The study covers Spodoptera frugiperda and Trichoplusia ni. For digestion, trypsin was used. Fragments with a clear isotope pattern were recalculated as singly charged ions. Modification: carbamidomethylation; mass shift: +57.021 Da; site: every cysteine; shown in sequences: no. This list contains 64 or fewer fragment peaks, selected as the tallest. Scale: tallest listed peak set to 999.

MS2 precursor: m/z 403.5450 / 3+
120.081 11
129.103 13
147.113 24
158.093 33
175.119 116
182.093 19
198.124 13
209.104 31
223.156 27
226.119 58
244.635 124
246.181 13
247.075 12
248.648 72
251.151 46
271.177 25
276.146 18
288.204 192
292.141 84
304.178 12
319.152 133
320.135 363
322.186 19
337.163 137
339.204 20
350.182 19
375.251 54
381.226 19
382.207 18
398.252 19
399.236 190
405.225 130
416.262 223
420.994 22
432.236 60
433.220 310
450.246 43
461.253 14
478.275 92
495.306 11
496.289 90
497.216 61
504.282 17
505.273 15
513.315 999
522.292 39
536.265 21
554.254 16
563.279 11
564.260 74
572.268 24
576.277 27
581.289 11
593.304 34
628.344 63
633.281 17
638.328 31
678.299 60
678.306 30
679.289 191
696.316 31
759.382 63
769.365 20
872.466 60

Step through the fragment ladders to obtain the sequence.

The 3+ precursor at m/z 403.5450 corresponds to a neutral mass of 1207.613 Da.

Starting from water plus a proton (19.018), the y series reads from the C-terminus:
y1 175.119: +156.101 = R
y2 288.204: +113.085 = L/I
y3 416.262: +128.058 = Q
y4 513.315: +97.053 = P
y5 628.344: +115.029 = D
y6 759.382: +131.038 = M
y7 872.466: +113.084 = L/I
Remaining mass between the last y ion and MH+: 336.15 = an unresolved gap

The b-ion series, read from the N-terminus, with a start of 1.007 (one proton):
b 337.163: +336.156 = an unresolved gap
b 450.246: +113.083 = L/I
b 581.289: +131.043 = M
b 696.316: +115.027 = D

Reading, N- to C-terminus: <gap 336.156>LMDPQLR (unresolved stretches are given as masses). L stands for leucine or isoleucine, which have the same mass.

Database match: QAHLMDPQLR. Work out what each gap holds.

336.156 = QAH (calculated 336.155)
Whole peptide: calculated 1207.613 Da, measured 1207.613.

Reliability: 99%
Annotation: y4 at 513.32; b3-17 at 320.14; b4-17 at 433.22; y3 at 416.26; y2 at 288.20; b6-17 at 679.29; y3-17 at 399.24; b3 at 337.16; b3-18 at 319.15; y1 at 175.12; y4-17 at 496.29; b5-17 at 564.26; y4-17^2+ at 248.65; y5 at 628.34; y6 at 759.38; int HLMD at 497.22; y7 at 872.47; b4-18 at 432.24; int PQ at 226.12; int HL at 251.15; b4 at 450.25; y1-17 at 158.09; int AH at 209.10; b6 at 696.32; b6-18 at 678.31; int HL-28 at 223.16; y2-17 at 271.18; int PQL at 339.20; y3-18 at 398.25; int AHL at 322.19; b2-18 at 182.09; int PQ-28 at 198.12; int MD at 247.08; b5-18 at 563.28; y4-18 at 495.31; b5 at 581.29